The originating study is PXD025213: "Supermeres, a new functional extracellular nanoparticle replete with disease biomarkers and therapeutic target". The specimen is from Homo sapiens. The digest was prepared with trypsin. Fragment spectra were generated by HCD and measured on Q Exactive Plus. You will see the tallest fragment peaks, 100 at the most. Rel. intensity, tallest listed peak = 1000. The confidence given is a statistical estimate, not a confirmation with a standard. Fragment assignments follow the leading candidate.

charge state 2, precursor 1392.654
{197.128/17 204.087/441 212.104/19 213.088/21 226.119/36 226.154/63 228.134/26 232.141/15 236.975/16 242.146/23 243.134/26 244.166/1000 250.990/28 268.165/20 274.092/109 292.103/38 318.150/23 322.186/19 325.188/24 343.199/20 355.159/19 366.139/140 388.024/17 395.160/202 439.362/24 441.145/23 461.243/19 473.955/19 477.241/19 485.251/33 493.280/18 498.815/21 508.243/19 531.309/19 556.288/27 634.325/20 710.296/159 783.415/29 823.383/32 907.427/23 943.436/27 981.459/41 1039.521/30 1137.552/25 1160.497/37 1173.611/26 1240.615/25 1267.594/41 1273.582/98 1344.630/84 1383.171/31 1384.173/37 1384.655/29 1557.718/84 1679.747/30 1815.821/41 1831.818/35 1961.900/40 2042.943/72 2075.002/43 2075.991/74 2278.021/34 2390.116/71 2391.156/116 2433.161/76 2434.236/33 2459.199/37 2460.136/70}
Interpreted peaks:
226.154	y2-18
228.134	int LN
244.166	y2
322.186	b3
395.160	y3
485.251	b4
508.243	y4
556.288	b5
710.296	y6
783.415	b7
823.383	y7
943.436	b8
981.459	b18^2+
1160.497	b10
1273.582	b11
1344.630	b12
1557.718	b15
1961.900	b18
2075.002	b19
2075.991	b19 M+1
2390.116	b22
Peptide: AIHYALNC[Carbamidomethyl]C[Carbamidomethyl]GLAGGVEQFISDIC[Trioxidation]PK (confidence 0.90)
Mods: carbamidomethylation on C8, carbamidomethylation on C9 and trioxidation on C23 | Backbone bonds with an ion: 14 of 24 | Organism: Homo sapiens | Observed mass: 2783.293 Da | Residues the ladder does not order: A1-H3, L6-N7, C9-G10, G13-V15, E16-F18, S20-D21, P24-K25